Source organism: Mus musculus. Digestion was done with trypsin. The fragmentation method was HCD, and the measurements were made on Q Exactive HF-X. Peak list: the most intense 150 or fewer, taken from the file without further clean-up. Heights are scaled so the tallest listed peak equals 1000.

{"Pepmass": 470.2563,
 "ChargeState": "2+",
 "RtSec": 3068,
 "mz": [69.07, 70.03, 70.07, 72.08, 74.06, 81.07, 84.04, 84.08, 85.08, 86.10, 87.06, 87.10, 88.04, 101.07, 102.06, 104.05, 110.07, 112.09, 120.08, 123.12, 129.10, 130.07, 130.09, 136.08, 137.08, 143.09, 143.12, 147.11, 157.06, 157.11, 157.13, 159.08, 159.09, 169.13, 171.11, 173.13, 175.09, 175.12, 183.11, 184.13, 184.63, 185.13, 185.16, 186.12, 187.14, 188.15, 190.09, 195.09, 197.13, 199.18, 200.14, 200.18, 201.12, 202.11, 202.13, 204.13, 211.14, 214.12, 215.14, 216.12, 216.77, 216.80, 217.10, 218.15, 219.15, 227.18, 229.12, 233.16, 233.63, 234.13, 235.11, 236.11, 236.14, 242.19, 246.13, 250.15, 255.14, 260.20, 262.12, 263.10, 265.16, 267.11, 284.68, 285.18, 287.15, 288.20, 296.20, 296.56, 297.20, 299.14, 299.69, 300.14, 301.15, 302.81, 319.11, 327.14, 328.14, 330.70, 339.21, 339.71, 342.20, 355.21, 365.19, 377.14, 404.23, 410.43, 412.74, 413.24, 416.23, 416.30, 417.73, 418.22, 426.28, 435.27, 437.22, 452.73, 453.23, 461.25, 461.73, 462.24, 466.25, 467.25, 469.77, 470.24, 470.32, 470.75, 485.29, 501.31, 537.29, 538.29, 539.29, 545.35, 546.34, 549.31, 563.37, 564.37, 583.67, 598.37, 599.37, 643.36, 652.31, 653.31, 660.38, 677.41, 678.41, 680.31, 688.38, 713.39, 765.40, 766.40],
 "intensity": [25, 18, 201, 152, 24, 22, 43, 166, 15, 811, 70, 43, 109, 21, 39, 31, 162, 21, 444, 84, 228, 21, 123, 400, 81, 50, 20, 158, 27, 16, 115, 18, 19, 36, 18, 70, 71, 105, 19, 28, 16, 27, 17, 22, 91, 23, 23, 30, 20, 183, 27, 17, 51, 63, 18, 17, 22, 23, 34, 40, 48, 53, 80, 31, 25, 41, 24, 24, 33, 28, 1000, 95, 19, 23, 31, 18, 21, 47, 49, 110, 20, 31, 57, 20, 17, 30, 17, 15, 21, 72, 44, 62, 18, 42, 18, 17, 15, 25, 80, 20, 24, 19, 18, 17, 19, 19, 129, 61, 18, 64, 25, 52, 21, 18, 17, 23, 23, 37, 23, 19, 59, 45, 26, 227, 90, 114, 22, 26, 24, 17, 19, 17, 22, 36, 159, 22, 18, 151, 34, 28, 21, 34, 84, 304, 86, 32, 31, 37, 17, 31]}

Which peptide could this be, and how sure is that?
DFNFRLK (firm)

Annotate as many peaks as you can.
y1+ = 147.11, y2+ = 260.20, y3+ = 416.30, y4+ = 563.37, y5+ = 677.41, y5++ = 339.21, y6++ = 412.74, b2+ = 263.10, b3+ = 377.14, b5+ = 680.31, y1-H2O+ = 129.10, y1-NH3+ = 130.09, y2-H2O+ = 242.19, y4-NH3+ = 546.34, y5-NH3+ = 660.38, y5-NH3++ = 330.70, y6-NH3++ = 404.23, a1+ = 88.04, a2+ = 235.11, parent-H2O++ = 461.25, internal FN = 262.12, imm(K-NH3) = 84.08, imm(L/I) = 86.10, imm(N) = 87.06, imm(R-NH3) = 112.09, imm(F) = 120.08, imm(K-NH3) 13C = 85.08, imm(L/I) 13C = 87.10, a2+ 13C = 236.11, y5++ 13C = 339.71, y6++ 13C = 413.24, y4+ 13C = 564.37, y5+ 13C = 678.41